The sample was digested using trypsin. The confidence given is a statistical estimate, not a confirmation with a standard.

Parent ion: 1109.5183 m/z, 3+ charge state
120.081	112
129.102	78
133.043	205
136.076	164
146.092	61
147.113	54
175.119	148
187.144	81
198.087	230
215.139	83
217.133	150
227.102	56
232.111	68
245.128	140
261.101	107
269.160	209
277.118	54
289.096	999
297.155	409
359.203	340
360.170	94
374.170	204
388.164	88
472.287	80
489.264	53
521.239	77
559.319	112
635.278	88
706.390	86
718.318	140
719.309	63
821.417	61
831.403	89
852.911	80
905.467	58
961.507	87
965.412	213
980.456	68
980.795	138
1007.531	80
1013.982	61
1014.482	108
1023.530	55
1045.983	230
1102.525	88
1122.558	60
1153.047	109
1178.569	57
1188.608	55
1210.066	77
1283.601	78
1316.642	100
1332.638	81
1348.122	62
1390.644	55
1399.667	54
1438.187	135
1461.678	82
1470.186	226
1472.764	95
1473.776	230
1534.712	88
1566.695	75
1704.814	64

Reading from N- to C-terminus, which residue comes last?
R, that is, arginine.

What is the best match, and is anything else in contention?
AGC[+57.0215]VPFEFNTIGVDDGIAM[+15.9949]GHDGMLFSLPSR (confidence 98%)

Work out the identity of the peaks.
120.081 [immonium F]; 133.043 [immonium C(cam)]; 175.119 [y1]; 187.144 [internal TI-CO]; 215.139 [internal TI]; 217.133 [internal PF-CO]; 245.128 [internal PF]; 261.101 [a3]; 277.118 [internal FE]; 289.096 [b3]; 359.203 [y3]; 360.170 [a4]; 374.170 [internal PFE]; 388.164 [b4]; 472.287 [y4]; 521.239 [internal PFEF]; 559.319 [y5]; 635.278 [internal PFEFN]; 706.390 [y6]; 852.911 [y16^2]; 1007.531 [y9]; 1013.982 [y20-CH4SO^2]; 1014.482 [y20-CH4SO^2 13C]; 1045.983 [y20^2]; 1102.525 [y21^2]; 1122.558 [y10]; 1153.047 [y22^2]; 1210.066 [y23^2]; 1283.601 [y24^2]; 1316.642 [y12]; 1348.122 [y25^2]; 1399.667 [y13-CH4SO]; 1438.187 [y27-CH4SO^2]; 1461.678 [y27-NH3^2]; 1470.186 [y27^2]; 1534.712 [y14]; 1704.814 [y16]

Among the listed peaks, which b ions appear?
b3 and b4.